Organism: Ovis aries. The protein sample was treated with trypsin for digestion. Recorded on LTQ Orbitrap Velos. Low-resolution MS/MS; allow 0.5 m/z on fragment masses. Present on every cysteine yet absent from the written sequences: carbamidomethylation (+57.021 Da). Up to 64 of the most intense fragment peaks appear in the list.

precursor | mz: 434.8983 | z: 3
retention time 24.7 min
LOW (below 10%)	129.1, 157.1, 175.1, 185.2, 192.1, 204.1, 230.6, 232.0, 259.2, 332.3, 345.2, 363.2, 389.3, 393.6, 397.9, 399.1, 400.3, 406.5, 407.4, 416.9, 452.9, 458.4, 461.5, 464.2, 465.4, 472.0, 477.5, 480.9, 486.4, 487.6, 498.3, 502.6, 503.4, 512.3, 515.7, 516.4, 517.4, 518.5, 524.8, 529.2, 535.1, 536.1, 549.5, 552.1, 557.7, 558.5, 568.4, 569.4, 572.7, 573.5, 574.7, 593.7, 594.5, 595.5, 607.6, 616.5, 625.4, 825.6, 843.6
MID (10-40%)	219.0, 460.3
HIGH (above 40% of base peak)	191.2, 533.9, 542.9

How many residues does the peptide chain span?
It contains 13 residues.

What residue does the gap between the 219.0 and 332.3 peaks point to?
They sit 113.3 apart, and that matches leucine or isoleucine (L/I) (residue mass 113.1).

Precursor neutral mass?
1301.673 Da, the result of (m/z minus 1.00728) times 3.

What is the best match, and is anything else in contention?
AFLKGGPDGPSTR
Conf.: firm, 99%

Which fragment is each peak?
y1 175.1, a2 191.2, b2 219.0, b3 332.3, y3-H2O 345.2, y3 363.2, y4 or b4 460.3, y10^2 486.4, y5 or b5 517.4, y11-H2O^2 533.9, y11^2 542.9